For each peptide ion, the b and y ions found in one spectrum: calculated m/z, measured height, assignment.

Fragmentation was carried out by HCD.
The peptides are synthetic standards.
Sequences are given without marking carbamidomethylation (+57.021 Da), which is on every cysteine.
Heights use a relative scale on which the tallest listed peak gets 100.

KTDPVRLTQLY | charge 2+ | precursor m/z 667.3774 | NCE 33
```
182.081 / 19.0 = y1
230.150 / 5.0 = b2
295.165 / 9.0 = y2
345.177 / 26.0 = b3
456.269 / 3.0 = b8²⁺
520.298 / 19.0 = b9²⁺
576.840 / 17.0 = b10²⁺
697.399 / 3.0 = b6
793.457 / 5.0 = y6
892.525 / 2.0 = y7
989.578 / 100.0 = y8
1039.589 / 18.0 = b9
1104.605 / 29.0 = y9
1152.674 / 4.0 = b10
1205.652 / 32.0 = y10
```

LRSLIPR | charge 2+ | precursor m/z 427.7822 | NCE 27
```
175.119 / 20.0 = y1
272.172 / 20.0 = y2
583.393 / 80.0 = b5
585.372 / 100.0 = y5
```

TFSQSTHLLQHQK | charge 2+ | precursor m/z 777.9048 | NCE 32
```
147.113 / 10.0 = y1
249.123 / 73.0 = b2
275.171 / 34.0 = y2
336.155 / 14.0 = b3
412.230 / 66.0 = y3
464.214 / 6.0 = b4
502.785 / 4.0 = y8²⁺
540.289 / 37.0 = y4
546.301 / 9.0 = y9²⁺
551.246 / 6.0 = b5
572.293 / 5.0 = b10²⁺
610.331 / 11.0 = y10²⁺
640.823 / 16.0 = b11²⁺
653.373 / 47.0 = y5
653.847 / 100.0 = y11²⁺
704.852 / 37.0 = b12²⁺
727.381 / 21.0 = y12²⁺
766.457 / 43.0 = y6
789.353 / 24.0 = b7
902.437 / 42.0 = b8
903.516 / 53.0 = y7
1004.564 / 33.0 = y8
1015.521 / 29.0 = b9
1091.596 / 53.0 = y9
1143.579 / 55.0 = b10
1219.654 / 8.0 = y10
1280.638 / 21.0 = b11
1306.686 / 52.0 = y11
```

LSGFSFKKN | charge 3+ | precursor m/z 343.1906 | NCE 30
```
133.061 / 44.0 = y1
201.123 / 10.0 = b2
261.156 / 65.0 = y2
268.663 / 5.0 = y4²⁺
312.179 / 24.0 = y5²⁺
385.713 / 46.0 = y6²⁺
389.251 / 41.0 = y3
405.213 / 10.0 = b4
414.224 / 34.0 = y7²⁺
457.740 / 33.0 = y8²⁺
536.319 / 36.0 = y4
623.351 / 100.0 = y5
770.420 / 11.0 = y6
827.441 / 7.0 = y7
```

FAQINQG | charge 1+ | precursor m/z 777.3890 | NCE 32
```
204.098 / 13.0 = y2
219.113 / 25.0 = b2
318.141 / 15.0 = y3
347.171 / 100.0 = b3
431.225 / 4.0 = y4
460.255 / 10.0 = b4
559.283 / 2.0 = y5
574.298 / 8.0 = b5
702.357 / 4.0 = b6
```

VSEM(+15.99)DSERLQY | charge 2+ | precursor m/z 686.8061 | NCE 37
```
182.081 / 33.0 = y1
187.108 / 28.0 = b2
310.140 / 7.0 = y2
316.150 / 8.0 = b3
423.224 / 3.0 = y3
463.186 / 2.0 = b4
475.698 / 3.0 = b8²⁺
529.235 / 1.0 = y8²⁺
579.325 / 35.0 = y4
596.269 / 2.0 = b10²⁺
708.367 / 27.0 = y5
795.400 / 100.0 = y6
910.427 / 87.0 = y7
950.388 / 7.0 = b8
1057.462 / 16.0 = y8
1063.472 / 1.0 = b9
1186.505 / 3.0 = y9
1191.531 / 8.0 = b10
1273.536 / 7.0 = y10
```

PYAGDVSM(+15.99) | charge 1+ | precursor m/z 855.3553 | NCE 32
```
166.053 / 13.0 = y1
253.085 / 55.0 = y2
261.123 / 43.0 = b2
332.160 / 29.0 = b3
352.154 / 7.0 = y3
389.182 / 18.0 = b4
504.209 / 100.0 = b5
524.202 / 5.0 = y5
595.239 / 8.0 = y6
603.277 / 24.0 = b6
690.309 / 7.0 = b7
758.303 / 3.0 = y7
```